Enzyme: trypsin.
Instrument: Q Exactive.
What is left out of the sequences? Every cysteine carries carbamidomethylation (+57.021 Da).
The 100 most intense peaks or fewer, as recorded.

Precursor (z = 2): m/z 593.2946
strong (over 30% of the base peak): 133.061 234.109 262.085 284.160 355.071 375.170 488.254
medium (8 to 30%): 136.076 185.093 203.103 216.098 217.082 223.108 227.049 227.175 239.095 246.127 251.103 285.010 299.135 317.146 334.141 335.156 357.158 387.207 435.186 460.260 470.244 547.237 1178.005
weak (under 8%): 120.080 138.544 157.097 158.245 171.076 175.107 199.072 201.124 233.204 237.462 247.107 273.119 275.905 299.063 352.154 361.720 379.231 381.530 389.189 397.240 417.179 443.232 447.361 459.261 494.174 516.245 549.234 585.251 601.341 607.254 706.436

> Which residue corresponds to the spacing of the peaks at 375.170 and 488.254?
The match is leucine or isoleucine (L/I): gap 113.084, residue mass 113.084.

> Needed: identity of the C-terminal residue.
N, asparagine.

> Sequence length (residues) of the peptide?
10 amino acid residues.

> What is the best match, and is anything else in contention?
TCLLISYTTN
Certainty: very strong
Next best: nothing close

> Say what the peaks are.
- 133.06: y(1)
- 136.08: immonium Y
- 175.11: internal TT-CO
- 185.09: internal TT-H2O
- 201.12: internal IS
- 203.10: internal TT
- 216.10: y(2)-H2O
- 217.08: y(2)-NH3
- 223.11: internal SY-CO
- 227.18: internal LL
- 234.11: y(2)
- 251.10: internal SY
- 262.09: b(2)
- 317.15: y(3)-H2O
- 335.16: y(3)
- 357.16: b(3)-H2O
- 375.17: b(3)
- 387.21: internal CLL
- 460.26: a(4)
- 470.24: b(4)-H2O
- 488.25: b(4)
- 585.25: y(5)
- 601.34: b(5)

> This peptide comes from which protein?
Cell division control protein 42 homolog (CDC42, P60953, Homo sapiens), residues 17 to 26; the same sequence is also encoded elsewhere (other genes: 5).

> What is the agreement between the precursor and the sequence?
The mass error is -0.1 ppm, as the calculated m/z is 593.2946.

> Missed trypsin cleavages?
No missed sites.

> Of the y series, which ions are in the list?
y1, y2, y3 and y5.